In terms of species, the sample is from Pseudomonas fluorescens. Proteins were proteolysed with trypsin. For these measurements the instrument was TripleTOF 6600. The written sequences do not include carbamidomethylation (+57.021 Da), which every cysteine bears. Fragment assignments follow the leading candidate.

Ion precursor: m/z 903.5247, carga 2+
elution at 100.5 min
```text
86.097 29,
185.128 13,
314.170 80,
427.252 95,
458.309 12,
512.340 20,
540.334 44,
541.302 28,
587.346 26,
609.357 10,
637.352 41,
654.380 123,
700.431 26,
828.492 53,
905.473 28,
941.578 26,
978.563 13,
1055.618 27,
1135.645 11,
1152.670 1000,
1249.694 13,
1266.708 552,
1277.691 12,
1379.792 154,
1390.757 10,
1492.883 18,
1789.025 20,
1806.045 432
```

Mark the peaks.
y4 = 458.309, y5 = 587.346, y6 = 700.431, y7 = 828.492, y8 = 941.578, y9 = 1055.618, y10 = 1152.670, y11 = 1266.708, y12 = 1379.792, y13 = 1492.883, b2 = 185.128, b3 = 314.170, b4 = 427.252, b5 = 540.334, b6 = 654.380, b9 = 978.563, y10-NH3 = 1135.645, y11-NH3 = 1249.694, b6-NH3 = 637.352, a5 = 512.340, p = 1806.045, L/I immonium = 86.097

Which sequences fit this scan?
IAELLNPNLQIEGLLR
Estimated probability: 0.99

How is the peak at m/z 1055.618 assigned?
You are looking at y9 at m/z 1055.618, which corresponds to the last 9 residues (NLQIEGLLR), charge 1+.

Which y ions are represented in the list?
y4, y5, y6, y7, y8, y9, y10, y11, y12 and y13.

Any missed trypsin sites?
No site was missed.

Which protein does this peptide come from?
Chromosome segregation ATPase (SAMN04488487_2097, A0ABY1T9Y4), residues 168 to 183 (shared; other genes: 3).